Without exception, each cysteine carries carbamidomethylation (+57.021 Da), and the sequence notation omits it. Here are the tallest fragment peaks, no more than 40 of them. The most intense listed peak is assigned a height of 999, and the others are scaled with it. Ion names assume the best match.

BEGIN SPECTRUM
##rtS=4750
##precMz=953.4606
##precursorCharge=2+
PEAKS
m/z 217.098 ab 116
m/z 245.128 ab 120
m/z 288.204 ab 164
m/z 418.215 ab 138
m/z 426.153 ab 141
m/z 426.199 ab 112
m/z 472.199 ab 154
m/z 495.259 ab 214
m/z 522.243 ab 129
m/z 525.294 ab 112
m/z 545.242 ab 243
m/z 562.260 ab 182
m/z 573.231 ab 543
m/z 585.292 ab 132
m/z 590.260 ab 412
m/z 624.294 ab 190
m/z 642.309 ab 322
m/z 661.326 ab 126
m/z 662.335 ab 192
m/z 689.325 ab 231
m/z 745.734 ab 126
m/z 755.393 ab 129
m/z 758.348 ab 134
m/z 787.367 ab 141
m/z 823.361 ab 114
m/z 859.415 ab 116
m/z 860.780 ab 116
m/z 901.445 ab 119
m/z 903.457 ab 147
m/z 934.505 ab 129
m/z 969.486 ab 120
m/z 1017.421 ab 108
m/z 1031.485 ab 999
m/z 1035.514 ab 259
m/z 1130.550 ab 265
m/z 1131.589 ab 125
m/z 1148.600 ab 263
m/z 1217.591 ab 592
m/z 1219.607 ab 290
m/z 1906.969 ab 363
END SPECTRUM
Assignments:
495.259: y4
624.294: y5 +E
787.367: y6 +Y
1031.485: y8 +ML
1130.550: y9 +V
1217.591: y10 +S
590.260: b5
689.325: b6 +V
573.231: b5-NH3
758.348: b7-H2O
562.260: a5
Call: NVDNFVSVMLYEANYK [probable]
Mods: none
Calculated mass: 1904.8978 Da
Cleavages seen: 7 of 15
From protein: Hypothetical lipoprotein (Fjoh_0663, A5FM71)
Residues the ladder does not order: N1-F5, M9-L10, A13-K16
Further peaks fit a co-eluting peptide: LENDLGILGEEALQNFK, 2+, precursor 951.99. Ions: b5 585.292, b6 642.309, b7 755.393, y9 1035.514, y10 1148.600

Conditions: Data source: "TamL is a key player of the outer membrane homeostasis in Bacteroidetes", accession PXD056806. The sample derives from Flavobacterium johnsoniae. Sample details: medium: CYE medium. Digestion protease: trypsin. Instrument for these spectra: timsTOF Pro.